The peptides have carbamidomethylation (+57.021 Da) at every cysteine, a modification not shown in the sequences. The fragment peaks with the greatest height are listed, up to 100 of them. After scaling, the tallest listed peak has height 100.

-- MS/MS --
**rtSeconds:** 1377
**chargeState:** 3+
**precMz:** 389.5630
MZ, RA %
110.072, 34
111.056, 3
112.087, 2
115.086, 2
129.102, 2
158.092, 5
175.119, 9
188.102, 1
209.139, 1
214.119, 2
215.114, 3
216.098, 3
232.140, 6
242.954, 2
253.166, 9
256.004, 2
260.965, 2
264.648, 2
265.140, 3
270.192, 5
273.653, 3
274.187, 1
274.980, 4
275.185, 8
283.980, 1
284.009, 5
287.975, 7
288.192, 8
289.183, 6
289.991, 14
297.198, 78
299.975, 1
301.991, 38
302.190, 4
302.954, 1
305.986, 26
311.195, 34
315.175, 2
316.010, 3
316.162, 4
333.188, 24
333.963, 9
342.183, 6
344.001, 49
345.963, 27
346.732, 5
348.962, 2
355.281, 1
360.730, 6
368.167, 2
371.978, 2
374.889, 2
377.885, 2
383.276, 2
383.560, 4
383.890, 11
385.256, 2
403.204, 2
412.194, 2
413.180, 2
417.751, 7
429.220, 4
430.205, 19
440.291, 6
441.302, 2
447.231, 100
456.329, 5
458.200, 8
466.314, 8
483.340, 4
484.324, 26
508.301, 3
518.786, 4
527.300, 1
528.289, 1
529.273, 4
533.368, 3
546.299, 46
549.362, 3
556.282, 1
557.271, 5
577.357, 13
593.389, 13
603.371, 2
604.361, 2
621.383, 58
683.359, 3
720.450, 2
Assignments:
  175.119 y1
  232.140 y2
  333.188 y3
  447.231 y4
  546.299 y5
  273.653 y5 2+
  683.359 y6
  342.183 y6 2+
  527.300 y9 2+
  270.192 b2
  383.276 b3
  484.324 b4
  621.383 b5
  311.195 b5 2+
  720.450 b6
  360.730 b6 2+
  417.751 b7 2+
  158.092 y1-NH3
  215.114 y2-NH3
  315.175 y3-H2O
  316.162 y3-NH3
  429.220 y4-H2O
  430.205 y4-NH3
  528.289 y5-H2O
  529.273 y5-NH3
  264.648 y5-H2O 2+
  265.140 y5-NH3 2+
  518.786 y9-NH3 2+
  253.166 b2-NH3
  466.314 b4-H2O
  603.371 b5-H2O
  604.361 b5-NH3
  302.190 b5-H2O 2+
  355.281 a3
  456.329 a4
  593.389 a5
  383.560 precursor-H2O 3+
  383.890 precursor-NH3 3+
  188.102 int NT-CO
  214.119 int VN
  216.098 int NT
  508.301 int RLTH
  110.072 Imm-H
  112.087 Imm-R-NH3
Likeliest peptide: IRLTHVNTGR, probability 0.99
Calculated monoisotopic mass: 1165.6680 Da; Precursor mass error: -0.7 ppm; Protein: Stromal cell-derived factor 2 (SDF2, Q99470); Position in protein: 92-101; Species: Homo sapiens; Neutral mass: 1165.667 Da; Order taken from the database: none

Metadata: The material is from Homo sapiens. The technique used to fragment the peptides was HCD.